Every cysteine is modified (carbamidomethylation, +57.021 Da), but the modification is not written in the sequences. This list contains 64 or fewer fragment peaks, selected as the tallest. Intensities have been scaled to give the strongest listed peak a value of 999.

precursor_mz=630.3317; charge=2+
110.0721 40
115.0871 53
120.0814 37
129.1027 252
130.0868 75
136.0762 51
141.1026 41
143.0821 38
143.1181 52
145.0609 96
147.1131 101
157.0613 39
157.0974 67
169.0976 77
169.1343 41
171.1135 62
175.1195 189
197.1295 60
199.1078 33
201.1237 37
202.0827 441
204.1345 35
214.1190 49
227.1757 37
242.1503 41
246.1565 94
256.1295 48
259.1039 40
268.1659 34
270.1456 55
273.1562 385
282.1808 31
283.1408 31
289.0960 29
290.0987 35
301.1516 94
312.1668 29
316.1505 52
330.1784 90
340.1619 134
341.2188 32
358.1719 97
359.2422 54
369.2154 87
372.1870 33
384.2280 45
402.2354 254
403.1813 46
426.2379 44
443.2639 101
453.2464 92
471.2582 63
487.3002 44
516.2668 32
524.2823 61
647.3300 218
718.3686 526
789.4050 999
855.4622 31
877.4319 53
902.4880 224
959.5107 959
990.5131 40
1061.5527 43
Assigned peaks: 175.1195 y1 +R, 246.1565 y2 +A, 359.2422 y3 +I, 487.3002 y4 +Q, 647.3300 y5 +C, 718.3686 y6 +A, 789.4050 y7 +A, 902.4880 y8 +L, 959.5107 y9 +G, 145.0609 b2 +SG, 202.0827 b3 +G, 301.1516 b4 +V, 358.1719 b5 +G, 471.2582 b6 +L, 283.1408 b4-H2O, 340.1619 b5-H2O, 453.2464 b6-H2O, 524.2823 b7-H2O, 273.1562 a4, 330.1784 a5, 443.2639 a6, 115.0871 int(AA-CO), 129.1027 int(GV-CO), 143.0821 int(AA), 143.1181 int(GL-CO), 157.0974 int(GV), 171.1135 int(GL), 214.1190 int(GGV), 242.1503 int(QI), 289.0960 int(CQ), 341.2188 int(VGLA)
Putative peptide: SGGVGLAACQIAR
ID confidence: 99%
Monoisotopic mass: 1258.6452 Da | Error: +2.9 ppm | Explained intensity: 77% | Bonds covered: 11 of 12 | Protein match: Quinone oxidoreductase (CRYZ, Q08257) | Taxon: Homo sapiens | Observed mass: 1258.649 Da | Stretches of unproven order: S1-G2

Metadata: The biological material was derived from Homo sapiens. Fragmentation type: HCD.